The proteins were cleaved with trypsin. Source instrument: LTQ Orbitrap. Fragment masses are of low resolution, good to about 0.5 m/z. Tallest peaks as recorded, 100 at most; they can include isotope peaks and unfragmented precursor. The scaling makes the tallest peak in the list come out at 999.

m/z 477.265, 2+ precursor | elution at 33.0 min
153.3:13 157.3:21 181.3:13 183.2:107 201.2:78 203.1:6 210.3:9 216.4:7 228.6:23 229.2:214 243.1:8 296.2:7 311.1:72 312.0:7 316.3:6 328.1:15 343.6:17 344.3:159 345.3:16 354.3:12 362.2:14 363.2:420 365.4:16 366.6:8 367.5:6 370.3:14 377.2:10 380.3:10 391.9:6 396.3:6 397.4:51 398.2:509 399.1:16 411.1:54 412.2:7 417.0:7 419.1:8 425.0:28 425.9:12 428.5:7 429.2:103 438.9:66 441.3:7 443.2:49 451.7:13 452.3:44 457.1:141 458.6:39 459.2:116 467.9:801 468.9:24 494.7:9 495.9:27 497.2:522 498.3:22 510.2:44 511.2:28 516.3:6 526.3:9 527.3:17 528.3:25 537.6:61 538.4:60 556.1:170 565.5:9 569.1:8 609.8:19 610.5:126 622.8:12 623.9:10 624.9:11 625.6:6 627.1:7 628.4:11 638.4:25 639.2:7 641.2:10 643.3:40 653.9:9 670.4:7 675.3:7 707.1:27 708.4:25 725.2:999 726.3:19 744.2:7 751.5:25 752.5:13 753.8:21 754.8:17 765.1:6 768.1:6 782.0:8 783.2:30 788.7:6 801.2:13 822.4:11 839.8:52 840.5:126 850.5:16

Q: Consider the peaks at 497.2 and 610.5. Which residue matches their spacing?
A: Here the gap is 113.3, a match for leucine or isoleucine (L/I) with its residue mass of 113.1.

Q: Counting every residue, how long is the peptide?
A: 9 residues long.

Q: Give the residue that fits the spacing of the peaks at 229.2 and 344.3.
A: The residue mass of aspartate (D) is 115.0, which matches the gap of 115.1.

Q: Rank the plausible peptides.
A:
- LDDLVSTGK(+6): secure, 99%

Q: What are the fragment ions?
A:
m/z 311.1: y(3)
m/z 398.2: y(4)
m/z 497.2: y(5)
m/z 610.5: y(6)
m/z 725.2: y(7)
m/z 363.2: y(7)++
m/z 840.5: y(8)
m/z 229.2: b(2)
m/z 344.3: b(3)
m/z 457.1: b(4)
m/z 556.1: b(5)
m/z 643.3: b(6)
m/z 708.4: y(7)-NH3
m/z 201.2: a(2)
m/z 429.2: a(4)
m/z 528.3: a(5)
m/z 467.9: parent-H2O++
m/z 399.1: y(4) isotope
m/z 498.3: y(5) isotope